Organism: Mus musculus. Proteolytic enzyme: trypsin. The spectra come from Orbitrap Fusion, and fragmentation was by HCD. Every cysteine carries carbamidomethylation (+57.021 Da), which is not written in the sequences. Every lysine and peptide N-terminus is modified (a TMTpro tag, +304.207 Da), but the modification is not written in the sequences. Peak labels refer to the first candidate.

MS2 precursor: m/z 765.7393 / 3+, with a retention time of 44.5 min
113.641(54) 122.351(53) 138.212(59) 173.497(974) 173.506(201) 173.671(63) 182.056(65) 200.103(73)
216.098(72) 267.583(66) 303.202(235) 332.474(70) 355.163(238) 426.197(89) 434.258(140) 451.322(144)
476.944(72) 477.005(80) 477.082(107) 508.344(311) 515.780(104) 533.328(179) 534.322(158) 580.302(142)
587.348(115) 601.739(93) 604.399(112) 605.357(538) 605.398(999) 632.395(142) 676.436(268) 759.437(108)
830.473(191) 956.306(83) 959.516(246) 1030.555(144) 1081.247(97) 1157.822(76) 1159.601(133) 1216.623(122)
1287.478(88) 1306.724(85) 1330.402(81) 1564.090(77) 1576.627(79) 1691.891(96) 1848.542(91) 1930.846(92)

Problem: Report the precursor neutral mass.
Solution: The expression (m/z − 1.00728) × 3 evaluates to 2294.196 Da.

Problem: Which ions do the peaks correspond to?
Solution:
451.32  y1 +K
508.34  y2 +G
605.40  y3 +P
303.20  y3++
676.44  y4 +A
534.32  b2 +QT
605.36  b3 +A
759.44  b5 +PG
830.47  b6 +A
959.52  b7 +E
1030.56  b8 +A
1159.60  b9 +E
1216.62  b10 +G
587.35  b3-H2O
200.10  QA internal
216.10  SQ internal
355.16  PGAE internal
426.20  PGAEA internal

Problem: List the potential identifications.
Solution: QTAPGAEAEGSTSQAPGK
How sure: near certain